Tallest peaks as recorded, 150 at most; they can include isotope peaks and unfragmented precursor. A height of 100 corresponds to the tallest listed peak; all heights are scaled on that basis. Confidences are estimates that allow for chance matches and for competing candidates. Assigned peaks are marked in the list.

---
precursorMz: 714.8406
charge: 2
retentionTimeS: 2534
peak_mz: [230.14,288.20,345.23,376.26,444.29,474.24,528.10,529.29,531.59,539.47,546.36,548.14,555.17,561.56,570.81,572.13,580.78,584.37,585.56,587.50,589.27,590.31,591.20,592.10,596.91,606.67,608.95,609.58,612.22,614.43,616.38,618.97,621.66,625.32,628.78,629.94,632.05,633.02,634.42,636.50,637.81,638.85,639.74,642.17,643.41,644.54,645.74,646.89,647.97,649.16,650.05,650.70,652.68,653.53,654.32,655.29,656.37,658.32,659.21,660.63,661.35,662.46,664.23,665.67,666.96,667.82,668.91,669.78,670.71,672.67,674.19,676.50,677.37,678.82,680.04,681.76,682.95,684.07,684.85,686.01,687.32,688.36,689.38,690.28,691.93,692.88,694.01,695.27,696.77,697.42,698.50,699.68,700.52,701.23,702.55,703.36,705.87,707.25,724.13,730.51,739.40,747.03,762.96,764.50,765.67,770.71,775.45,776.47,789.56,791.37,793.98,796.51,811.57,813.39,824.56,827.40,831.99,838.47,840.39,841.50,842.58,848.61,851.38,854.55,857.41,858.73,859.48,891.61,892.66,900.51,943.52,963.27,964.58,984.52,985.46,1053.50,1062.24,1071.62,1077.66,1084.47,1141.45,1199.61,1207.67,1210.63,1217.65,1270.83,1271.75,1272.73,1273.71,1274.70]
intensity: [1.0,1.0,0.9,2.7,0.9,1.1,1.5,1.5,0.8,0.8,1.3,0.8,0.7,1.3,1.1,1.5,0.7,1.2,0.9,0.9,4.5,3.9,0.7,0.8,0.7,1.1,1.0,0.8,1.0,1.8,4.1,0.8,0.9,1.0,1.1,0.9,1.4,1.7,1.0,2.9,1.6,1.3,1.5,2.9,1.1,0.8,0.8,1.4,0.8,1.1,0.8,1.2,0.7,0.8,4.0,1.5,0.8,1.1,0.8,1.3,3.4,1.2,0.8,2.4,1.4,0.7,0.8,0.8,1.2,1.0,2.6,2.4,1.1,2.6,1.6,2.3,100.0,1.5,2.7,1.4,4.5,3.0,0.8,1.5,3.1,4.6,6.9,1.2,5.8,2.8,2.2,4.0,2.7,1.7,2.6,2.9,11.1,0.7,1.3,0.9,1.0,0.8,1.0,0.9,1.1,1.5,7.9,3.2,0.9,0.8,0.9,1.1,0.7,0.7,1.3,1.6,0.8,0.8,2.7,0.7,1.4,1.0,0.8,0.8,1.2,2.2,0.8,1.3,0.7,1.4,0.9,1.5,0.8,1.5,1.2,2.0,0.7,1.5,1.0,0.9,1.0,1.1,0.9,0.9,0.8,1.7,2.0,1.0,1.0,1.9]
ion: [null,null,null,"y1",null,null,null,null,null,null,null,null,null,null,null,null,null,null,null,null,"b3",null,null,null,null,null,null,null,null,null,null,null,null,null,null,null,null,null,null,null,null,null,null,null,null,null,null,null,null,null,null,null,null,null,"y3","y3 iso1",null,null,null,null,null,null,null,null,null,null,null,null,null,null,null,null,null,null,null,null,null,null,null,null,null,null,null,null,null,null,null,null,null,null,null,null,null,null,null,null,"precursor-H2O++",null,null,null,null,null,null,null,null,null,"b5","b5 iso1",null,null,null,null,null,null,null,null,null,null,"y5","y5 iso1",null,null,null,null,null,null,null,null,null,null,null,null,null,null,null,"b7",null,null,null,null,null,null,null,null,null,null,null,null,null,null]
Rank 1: (+229.16)-DEDADM(+15.99)MK(+229.16)
Certainty: 50%
Alternative assignments: (+229.16)-DEDADMM(+15.99)K(+229.16) (prob. 35%)
The peaks do not settle the modification site.
Source protein: Splicing factor C9orf78 homolog (Q3TQI7)
Protein positions: 110-117
Species: Mus musculus
Observed mass: 1427.667 Da

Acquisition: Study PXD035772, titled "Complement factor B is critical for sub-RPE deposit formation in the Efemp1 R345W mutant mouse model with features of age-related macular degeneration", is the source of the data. Sample source (organism): Mus musculus. The study tests whether alternative complement pathway factor B (Cfb) is needed for sub-RPE deposit formation in Efemp1 R345W knock-in mice, a model with features of age-related macular degeneration. Eye proteomes from aged mice of different genotypes were compared by TMT11 multiplexed quantitative proteomics. All runs are fractions of one pooled labelled sample. Enzymatic digestion was performed using trypsin. Acquired on Orbitrap Fusion Lumos with CID. Fragment masses are of low resolution, good to about 0.5 m/z.